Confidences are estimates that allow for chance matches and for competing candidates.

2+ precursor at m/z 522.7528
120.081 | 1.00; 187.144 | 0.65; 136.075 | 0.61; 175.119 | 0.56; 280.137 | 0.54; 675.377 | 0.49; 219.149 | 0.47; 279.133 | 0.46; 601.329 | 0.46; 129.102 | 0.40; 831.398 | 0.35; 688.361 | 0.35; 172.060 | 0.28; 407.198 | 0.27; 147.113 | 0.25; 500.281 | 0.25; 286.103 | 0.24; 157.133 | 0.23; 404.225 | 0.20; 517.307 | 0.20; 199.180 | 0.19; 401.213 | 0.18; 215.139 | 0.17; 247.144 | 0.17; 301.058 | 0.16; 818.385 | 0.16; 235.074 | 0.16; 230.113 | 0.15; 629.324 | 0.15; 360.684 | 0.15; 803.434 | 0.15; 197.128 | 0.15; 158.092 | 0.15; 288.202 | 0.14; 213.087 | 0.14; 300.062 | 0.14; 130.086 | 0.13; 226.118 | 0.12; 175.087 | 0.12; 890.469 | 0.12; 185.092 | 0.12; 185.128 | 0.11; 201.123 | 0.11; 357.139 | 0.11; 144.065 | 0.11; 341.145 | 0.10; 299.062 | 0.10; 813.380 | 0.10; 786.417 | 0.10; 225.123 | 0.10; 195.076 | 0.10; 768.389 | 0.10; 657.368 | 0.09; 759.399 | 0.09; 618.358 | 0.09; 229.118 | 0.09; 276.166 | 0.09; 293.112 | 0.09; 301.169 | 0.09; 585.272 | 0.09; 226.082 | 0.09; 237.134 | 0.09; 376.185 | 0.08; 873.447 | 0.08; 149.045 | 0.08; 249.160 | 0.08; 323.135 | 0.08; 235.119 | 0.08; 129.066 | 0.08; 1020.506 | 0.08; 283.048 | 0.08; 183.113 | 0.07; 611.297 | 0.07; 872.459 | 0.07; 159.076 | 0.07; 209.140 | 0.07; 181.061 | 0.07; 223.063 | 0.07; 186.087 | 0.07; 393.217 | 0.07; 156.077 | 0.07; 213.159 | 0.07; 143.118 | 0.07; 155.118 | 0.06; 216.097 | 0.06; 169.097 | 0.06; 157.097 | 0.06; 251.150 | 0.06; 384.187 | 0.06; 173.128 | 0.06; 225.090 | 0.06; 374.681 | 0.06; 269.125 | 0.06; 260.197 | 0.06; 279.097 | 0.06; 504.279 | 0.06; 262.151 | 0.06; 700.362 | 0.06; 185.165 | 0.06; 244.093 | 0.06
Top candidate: [Acetyl]-ENASPSELR - probable
Elemental formula: C42H69N13O18
Calculated mass: 1043.4884 Da
Explained intensity: 17%
Bonds covered: 7 of 8
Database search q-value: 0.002
Source protein: Proto-oncogene tyrosine-protein kinase receptor Ret (RET, P07949)
Residues the ladder does not order: S6-E7
Fragment matches:
m/z 175.119: y1 +R
m/z 288.202: y2 +L
m/z 504.279: y4 +SE
m/z 601.329: y5 +P
m/z 301.169: y5++
m/z 688.361: y6 +S
m/z 759.399: y7 +A
m/z 873.447: y8 +N
m/z 172.060: b1 +[Acetyl]-E
m/z 286.103: b2 +N
m/z 357.139: b3 +A
m/z 158.092: y1-NH3
m/z 144.065: a1

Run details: Sample species: Homo sapiens. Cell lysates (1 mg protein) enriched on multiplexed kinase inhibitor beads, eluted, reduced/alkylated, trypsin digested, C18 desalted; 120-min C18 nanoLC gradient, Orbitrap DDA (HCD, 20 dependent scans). Conditions of this sample: strain: MOLM-14; material: cells; genotype: NRAS G12C; extract: multiplexed kinase inhibitor bead enrichment. Proteins were proteolysed with trypsin. Fragmentation: HCD; instrument: Q Exactive HF.